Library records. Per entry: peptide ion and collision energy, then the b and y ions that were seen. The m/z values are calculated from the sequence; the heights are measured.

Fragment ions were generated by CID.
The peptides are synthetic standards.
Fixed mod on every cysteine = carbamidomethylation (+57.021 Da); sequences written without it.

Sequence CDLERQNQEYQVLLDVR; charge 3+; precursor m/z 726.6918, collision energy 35
274.19	35	y2
276.06	4	b2
308.19	1	y5(2+)
337.65	1	b5(2+)
357.73	2	y6(2+)
389.15	29	b3
389.21	29	y3
421.76	3	y7(2+)
458.70	3	b7(2+)
502.30	43	y4
503.29	12	y8(2+)
518.19	5	b4
522.73	16	b8(2+)
587.25	37	b9(2+)
615.38	83	y5
631.84	3	y10(2+)
668.78	40	b10(2+)
674.29	10	b5
688.86	5	y11(2+)
714.45	62	y6
732.81	12	b11(2+)
752.89	2	y12(2+)
782.35	100	b12(2+)
802.35	7	b6
830.94	15	y13(2+)
838.89	50	b13(2+)
842.51	39	y7
895.43	47	b14(2+)
895.46	47	y14(2+)
916.39	7	b7
952.01	17	y15(2+)
952.94	39	b15(2+)
1002.48	10	b16(2+)
1005.57	27	y8
1009.52	2	y16(2+)
1044.45	10	b8
1134.62	9	y9
1173.50	13	b9
1262.67	1	y10
1336.56	4	b10
1464.62	1	b11
1563.69	1	b12
1660.88	1	y13

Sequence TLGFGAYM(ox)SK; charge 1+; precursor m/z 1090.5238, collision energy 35
381.18	11	y3
419.23	1	b4
476.25	1	b5
544.24	22	y4
547.29	5	b6
615.28	9	y5
672.30	23	y6
710.35	10	b7
819.37	16	y7
857.39	5	b8
876.39	100	y8
944.42	6	b9
989.48	4	y9

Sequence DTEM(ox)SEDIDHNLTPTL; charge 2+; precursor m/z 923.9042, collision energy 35
330.20	33	y3
346.12	1	b3
431.25	9	y4
455.74	1	y8(2+)
493.16	1	b4
512.28	1	y9(2+)
544.33	1	y5
580.19	1	b5
595.22	1	b10(2+)
634.31	1	y11(2+)
652.24	1	b11(2+)
658.38	1	y6
708.78	2	b12(2+)
709.23	1	b6
751.35	1	y13(2+)
759.31	6	b13(2+)
795.44	2	y7
824.26	2	b7
858.36	16	b15(2+)
866.39	9	y15(2+)
910.46	3	y8
937.35	1	b8
1023.55	1	y9
1052.37	1	b9
1138.57	2	y10
1189.43	2	b10
1267.62	1	y11
1303.47	1	b11
1354.65	1	y12
1416.56	21	b12
1501.68	2	y13
1517.61	100	b13
1614.66	1	b14

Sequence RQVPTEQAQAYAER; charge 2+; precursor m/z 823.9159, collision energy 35
285.17	13	b2
304.16	3	y2
375.20	8	y3
384.24	31	b3
420.22	5	b7(2+)
468.73	3	y8(2+)
519.77	3	b9(2+)
538.26	15	y4
555.29	23	b10(2+)
582.34	7	b5
609.30	14	y5
632.30	11	y11(2+)
636.82	4	b11(2+)
672.34	7	b12(2+)
711.38	80	b6
737.36	18	y6
808.39	24	y7
839.44	20	b7
910.47	14	b8
936.45	99	y8
1038.53	36	b9
1065.50	12	y9
1109.57	47	b10
1166.54	7	y10
1263.60	100	y11
1272.63	32	b11
1343.67	26	b12
1362.66	38	y12
1472.71	87	b13
1490.72	56	y13

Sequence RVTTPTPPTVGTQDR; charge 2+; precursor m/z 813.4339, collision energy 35
256.18	1	b2
290.15	5	y2
357.22	3	b3
377.22	1	b7(2+)
418.20	4	y3
425.74	2	b8(2+)
437.22	2	y8(2+)
458.27	10	b4
476.27	2	b9(2+)
485.75	12	y9(2+)
519.25	4	y4
536.28	1	y10(2+)
554.31	3	b11(2+)
555.32	2	b5
576.27	9	y5
604.84	4	b12(2+)
635.33	6	y12(2+)
656.37	46	b6
668.86	3	b13(2+)
675.34	8	y6
726.38	4	b14(2+)
735.38	2	y14(2+)
753.43	6	b7
776.39	5	y7
850.48	2	b8
873.44	5	y8
951.53	18	b9
970.50	44	y9
1050.59	24	b10
1071.54	4	y10
1107.62	10	b11
1168.60	39	y11
1208.66	15	b12
1269.64	13	y12
1336.72	6	b13
1370.69	19	y13
1451.75	100	b14
1469.76	21	y14

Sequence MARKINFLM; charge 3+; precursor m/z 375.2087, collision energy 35
150.06	16	y1
203.08	1	b2
244.14	1	b4(2+)
263.14	1	y2
300.69	1	b5(2+)
357.71	2	b6(2+)
359.19	36	b3
383.22	1	y6(2+)
410.21	1	y3
431.24	3	b7(2+)
461.27	1	y7(2+)
487.28	1	b4
487.78	100	b8(2+)
496.79	7	y8(2+)
524.25	1	y4
600.36	1	b5
637.34	1	y5
714.41	1	b6
861.48	1	b7